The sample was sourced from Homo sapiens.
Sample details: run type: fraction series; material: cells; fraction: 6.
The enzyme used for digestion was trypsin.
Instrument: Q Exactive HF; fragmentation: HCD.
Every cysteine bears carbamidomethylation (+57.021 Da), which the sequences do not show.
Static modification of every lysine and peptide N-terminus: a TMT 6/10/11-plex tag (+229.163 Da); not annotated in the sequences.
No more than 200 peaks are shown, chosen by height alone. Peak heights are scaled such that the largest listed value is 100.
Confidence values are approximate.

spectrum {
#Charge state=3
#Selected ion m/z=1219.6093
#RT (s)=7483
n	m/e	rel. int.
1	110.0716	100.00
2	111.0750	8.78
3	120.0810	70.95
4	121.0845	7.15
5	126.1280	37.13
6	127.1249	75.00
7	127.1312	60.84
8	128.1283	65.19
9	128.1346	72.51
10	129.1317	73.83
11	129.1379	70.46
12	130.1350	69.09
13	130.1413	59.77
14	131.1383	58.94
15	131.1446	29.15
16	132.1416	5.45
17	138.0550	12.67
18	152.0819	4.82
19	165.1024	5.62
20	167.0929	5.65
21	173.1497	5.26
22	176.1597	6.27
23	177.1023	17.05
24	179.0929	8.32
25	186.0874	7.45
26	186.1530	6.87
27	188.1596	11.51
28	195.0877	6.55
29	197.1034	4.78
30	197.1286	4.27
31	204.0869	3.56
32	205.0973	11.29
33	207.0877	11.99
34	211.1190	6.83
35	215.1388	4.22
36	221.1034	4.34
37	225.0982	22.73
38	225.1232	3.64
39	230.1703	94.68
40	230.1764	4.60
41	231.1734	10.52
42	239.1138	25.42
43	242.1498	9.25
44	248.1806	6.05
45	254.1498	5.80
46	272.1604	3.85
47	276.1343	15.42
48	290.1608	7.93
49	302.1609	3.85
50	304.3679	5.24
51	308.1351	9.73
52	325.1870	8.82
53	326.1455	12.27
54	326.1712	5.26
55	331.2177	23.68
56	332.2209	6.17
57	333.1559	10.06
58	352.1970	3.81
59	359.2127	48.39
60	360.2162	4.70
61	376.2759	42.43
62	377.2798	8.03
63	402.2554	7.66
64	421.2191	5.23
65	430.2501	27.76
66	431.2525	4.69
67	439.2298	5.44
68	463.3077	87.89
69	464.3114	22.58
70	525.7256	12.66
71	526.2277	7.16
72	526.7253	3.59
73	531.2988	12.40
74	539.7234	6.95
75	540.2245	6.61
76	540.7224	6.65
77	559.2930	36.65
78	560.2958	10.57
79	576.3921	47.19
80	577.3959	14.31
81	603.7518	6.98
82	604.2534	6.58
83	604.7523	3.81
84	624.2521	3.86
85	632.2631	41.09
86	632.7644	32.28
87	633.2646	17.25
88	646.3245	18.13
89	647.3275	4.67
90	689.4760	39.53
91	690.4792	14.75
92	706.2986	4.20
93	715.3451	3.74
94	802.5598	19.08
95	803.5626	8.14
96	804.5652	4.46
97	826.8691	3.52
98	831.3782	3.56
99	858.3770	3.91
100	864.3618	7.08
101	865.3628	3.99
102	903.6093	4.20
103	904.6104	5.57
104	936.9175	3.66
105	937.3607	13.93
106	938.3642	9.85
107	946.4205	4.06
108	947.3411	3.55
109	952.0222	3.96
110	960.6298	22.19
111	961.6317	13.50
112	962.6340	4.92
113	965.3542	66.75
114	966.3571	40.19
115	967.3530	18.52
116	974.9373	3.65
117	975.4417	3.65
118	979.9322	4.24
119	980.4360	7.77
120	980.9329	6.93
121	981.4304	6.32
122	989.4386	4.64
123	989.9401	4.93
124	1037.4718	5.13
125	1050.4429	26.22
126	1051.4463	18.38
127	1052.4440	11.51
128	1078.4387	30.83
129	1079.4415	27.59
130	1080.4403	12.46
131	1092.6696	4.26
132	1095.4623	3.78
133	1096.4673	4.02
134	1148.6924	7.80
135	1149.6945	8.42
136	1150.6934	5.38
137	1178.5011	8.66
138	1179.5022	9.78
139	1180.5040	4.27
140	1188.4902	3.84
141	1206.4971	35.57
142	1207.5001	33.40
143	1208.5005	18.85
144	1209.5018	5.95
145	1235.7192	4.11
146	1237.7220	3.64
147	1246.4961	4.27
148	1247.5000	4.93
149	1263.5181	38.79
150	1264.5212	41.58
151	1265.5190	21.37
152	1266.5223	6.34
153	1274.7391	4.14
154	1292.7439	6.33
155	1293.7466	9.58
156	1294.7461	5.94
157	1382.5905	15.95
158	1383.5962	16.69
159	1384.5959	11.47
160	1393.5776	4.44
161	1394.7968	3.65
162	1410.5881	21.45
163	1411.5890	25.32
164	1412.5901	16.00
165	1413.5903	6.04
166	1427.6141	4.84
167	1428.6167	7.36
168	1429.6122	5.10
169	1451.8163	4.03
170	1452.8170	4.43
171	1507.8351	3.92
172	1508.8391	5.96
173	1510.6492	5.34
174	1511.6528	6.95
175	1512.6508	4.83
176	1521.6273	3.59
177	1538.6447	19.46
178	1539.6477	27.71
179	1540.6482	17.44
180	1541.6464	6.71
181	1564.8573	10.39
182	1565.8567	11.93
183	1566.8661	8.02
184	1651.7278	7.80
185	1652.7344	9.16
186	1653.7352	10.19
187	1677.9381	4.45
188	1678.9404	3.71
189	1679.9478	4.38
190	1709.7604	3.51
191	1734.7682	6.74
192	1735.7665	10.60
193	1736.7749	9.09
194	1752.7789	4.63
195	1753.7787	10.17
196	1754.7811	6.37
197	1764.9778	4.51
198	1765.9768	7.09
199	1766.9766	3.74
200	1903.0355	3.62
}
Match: SESCDCLQGFQLTHSLGGGTGSGMGTLLISK [fairly confident]
Mods: only the fixed ones
Calculated mass: 3655.8050 Da
Intensity explained: 49%
Precursor neutral mass: 3655.806 Da
Order taken from the database: S1-H14, G18-T20, G23-M24
Fragment matches: 110.0716 immonium H, 111.0750 immonium H 13C, 120.0810 immonium F, 121.0845 immonium F 13C, 126.1280 reporter ion, 127.1249 reporter ion, 127.1312 reporter ion, 128.1283 reporter ion, 128.1346 reporter ion, 129.1317 reporter ion, 129.1379 reporter ion, 130.1350 reporter ion, 130.1413 reporter ion, 131.1383 reporter ion, 131.1446 reporter ion, 132.1416 reporter ion 13C, 230.1703 tag ion, 231.1734 tag ion 13C, 254.1498 internal GTL-H2O, 272.1604 internal GTL, 308.1351 internal THS-H2O, 326.1455 internal THS, 333.1559 internal QGF, 352.1970 internal LTH, 376.2759 y1, 377.2798 y1 13C, 439.2298 internal LTHS, 463.3077 y2, 464.3114 y2 13C, 576.3921 y3, 577.3959 y3 13C, 689.4760 y4, 690.4792 y4 13C, 802.5598 y5, 803.5626 y5 13C, 804.5652 y5 13C2, 903.6093 y6, 960.6298 y7, 961.6317 y7 13C, 962.6340 y7 13C2, 1148.6924 y9, 1149.6945 y9 13C, 1150.6934 y9 13C2, 1235.7192 y10, 1274.7391 y11-H2O, 1292.7439 y11, 1293.7466 y11 13C, 1294.7461 y11 13C2, 1507.8351 y14, 1508.8391 y14 13C, 1564.8573 y15, 1565.8567 y15 13C, 1566.8661 y15 13C2, 1677.9381 y16, 1678.9404 y16 13C, 1679.9478 y16 13C2, 1764.9778 y17, 1765.9768 y17 13C, 1766.9766 y17 13C2